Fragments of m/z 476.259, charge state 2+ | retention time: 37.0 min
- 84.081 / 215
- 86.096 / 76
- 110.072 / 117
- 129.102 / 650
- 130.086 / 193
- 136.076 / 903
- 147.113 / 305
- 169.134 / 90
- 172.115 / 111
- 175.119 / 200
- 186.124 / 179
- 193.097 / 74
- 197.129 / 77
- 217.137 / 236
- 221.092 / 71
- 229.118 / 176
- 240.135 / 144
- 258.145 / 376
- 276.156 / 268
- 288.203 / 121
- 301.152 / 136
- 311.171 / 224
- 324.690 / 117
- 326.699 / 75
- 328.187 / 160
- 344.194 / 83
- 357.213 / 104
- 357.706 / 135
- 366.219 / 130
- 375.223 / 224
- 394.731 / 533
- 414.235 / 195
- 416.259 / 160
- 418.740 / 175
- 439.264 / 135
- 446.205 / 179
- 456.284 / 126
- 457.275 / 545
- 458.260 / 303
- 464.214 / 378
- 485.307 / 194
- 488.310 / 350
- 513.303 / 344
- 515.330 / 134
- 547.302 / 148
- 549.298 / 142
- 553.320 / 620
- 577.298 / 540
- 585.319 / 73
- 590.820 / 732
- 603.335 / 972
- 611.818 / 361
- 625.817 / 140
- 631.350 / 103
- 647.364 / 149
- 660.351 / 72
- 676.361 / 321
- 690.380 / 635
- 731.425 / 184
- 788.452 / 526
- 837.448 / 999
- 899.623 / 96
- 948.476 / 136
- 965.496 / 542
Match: YGKDLVEK
Estimated probability: 99%
Formula: C43H70N10O14; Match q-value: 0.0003; Order not shown by the fragments: none
Peak annotations: imm K-NH3 = 84.081, imm L/I = 86.096, y1-H2O+ = 129.102, y1-NH3+ = 130.086, imm Y = 136.076, y1+ = 147.113, GK internal = 186.124, a2+ = 193.097, b2+ = 221.092, DL internal = 229.118, y2-H2O+ = 258.145, y2+ = 276.156, GKD internal = 301.152, DLV internal = 328.187, y3-H2O+ = 357.213, y6-NH3++ = 357.706, y6++ = 366.219, y3+ = 375.223, y7++ = 394.731, GKDL internal = 414.235, b4-H2O+ = 446.205, KDLV internal = 456.284, b4+ = 464.214, y4+ = 488.310, b5+ = 577.298, y5-H2O+ = 585.319, y5+ = 603.335, b6+ = 676.361, y6+ = 731.425, y7+ = 788.452

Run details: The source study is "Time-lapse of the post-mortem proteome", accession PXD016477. The analysed material came from Mus musculus. The sample: strain: CBB6F1; material: mandible (dentary); genotype: wild type; treatment: post-mortem at 21 °C; time: 24 h post-mortem. The proteins had been digested by trypsin. Instrument: Q Exactive.